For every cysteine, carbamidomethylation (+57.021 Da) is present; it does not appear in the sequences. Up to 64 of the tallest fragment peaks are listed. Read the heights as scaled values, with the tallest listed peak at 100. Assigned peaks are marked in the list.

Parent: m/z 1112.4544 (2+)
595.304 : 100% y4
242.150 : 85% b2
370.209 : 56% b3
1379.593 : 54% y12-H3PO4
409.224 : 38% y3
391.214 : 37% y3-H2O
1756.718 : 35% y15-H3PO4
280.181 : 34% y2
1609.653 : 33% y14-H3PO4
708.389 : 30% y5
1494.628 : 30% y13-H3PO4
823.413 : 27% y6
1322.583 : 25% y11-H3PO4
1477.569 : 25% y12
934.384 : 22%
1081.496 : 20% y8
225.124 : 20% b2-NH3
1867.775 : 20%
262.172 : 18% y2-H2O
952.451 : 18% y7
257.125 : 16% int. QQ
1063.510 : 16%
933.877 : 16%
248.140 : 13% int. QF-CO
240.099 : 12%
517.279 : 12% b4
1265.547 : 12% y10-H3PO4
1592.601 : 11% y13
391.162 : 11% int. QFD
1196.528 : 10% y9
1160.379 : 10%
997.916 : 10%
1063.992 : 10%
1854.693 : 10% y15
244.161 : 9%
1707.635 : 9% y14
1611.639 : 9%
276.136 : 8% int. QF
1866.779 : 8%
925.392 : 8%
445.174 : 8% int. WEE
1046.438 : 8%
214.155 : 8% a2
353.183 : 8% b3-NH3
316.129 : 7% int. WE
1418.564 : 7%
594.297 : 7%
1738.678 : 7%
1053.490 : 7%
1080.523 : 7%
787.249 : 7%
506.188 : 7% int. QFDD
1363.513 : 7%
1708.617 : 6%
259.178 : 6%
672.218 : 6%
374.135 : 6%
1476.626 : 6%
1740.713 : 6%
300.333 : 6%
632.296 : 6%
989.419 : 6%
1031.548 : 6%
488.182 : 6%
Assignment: IQQFDDGGS[+79.9663]DEEDIWEEK[+4.0251], confident, 99%
Modifications: phosphorylation on S9 and a SILAC label on K18 | Formula: C91H127[2H]4N22O41P | Monoisotopic mass: 2222.8831 Da | Error: +5.0 ppm | Share of listed intensity explained: 76% | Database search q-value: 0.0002 | Protein match: Serine/threonine-protein phosphatase 6 regulatory subunit 3 (PPP6R3, Q5H9R7) | Order not shown by the fragments: I1-Q2, G7-S9, E17-K18

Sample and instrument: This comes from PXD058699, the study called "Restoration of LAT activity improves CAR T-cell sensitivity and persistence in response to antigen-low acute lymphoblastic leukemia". Sample organism: Homo sapiens. The sample: strain: Jurkat (CD22BBz CAR clone) co-incubated with NALM6; material: cells; time: 15 min co-incubation; extract: phosphopeptides (TiO2 and Fe-NTA enrichment); fraction: high pH fraction 11. The enzyme used for digestion was trypsin. For these measurements the instrument was Q Exactive HF-X and fragmentation was done by HCD.